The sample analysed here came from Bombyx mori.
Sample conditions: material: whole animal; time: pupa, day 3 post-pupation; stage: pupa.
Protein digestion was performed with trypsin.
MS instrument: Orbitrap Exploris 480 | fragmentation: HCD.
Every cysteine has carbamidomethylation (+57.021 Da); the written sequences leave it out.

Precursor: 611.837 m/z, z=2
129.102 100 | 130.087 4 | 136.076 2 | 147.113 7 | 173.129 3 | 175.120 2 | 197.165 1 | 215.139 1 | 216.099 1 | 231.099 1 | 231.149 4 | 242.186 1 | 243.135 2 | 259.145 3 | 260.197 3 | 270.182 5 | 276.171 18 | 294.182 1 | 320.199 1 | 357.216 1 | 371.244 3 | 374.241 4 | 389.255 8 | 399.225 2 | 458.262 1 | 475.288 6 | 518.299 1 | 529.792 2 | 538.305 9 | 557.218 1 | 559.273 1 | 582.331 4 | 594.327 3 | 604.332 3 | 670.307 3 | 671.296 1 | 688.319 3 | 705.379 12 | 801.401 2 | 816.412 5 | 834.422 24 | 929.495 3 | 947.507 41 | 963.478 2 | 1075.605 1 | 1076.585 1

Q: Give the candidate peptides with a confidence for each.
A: FKIETETNLK [99%]

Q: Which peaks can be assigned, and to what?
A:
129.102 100 y1-H2O | 130.087 4 y1-NH3 | 136.076 2 n/a | 147.113 7 y1 | 173.129 3 n/a | 175.120 2 n/a | 197.165 1 n/a | 215.139 1 int. IE-CO | 216.099 1 int. TN | 231.099 1 int. ET | 231.149 4 n/a | 242.186 1 y2-H2O | 243.135 2 int. IE | 259.145 3 b2-NH3 | 260.197 3 y2 | 270.182 5 n/a | 276.171 18 b2 | 294.182 1 n/a | 320.199 1 n/a | 357.216 1 y3-NH3 | 371.244 3 b3-H2O | 374.241 4 y3 | 389.255 8 b3 | 399.225 2 n/a | 458.262 1 y4-NH3 | 475.288 6 y4 | 518.299 1 b4 | 529.792 2 y9-NH3++ | 538.305 9 y9++ | 557.218 1 n/a | 559.273 1 n/a | 582.331 4 n/a | 594.327 3 n/a | 604.332 3 y5 | 670.307 3 n/a | 671.296 1 n/a | 688.319 3 n/a | 705.379 12 y6 | 801.401 2 n/a | 816.412 5 y7-H2O | 834.422 24 y7 | 929.495 3 y8-H2O | 947.507 41 y8 | 963.478 2 b8 | 1075.605 1 y9 | 1076.585 1 n/a

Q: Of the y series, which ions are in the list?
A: y1, y2, y3, y4, y5, y6, y7, y8 and y9.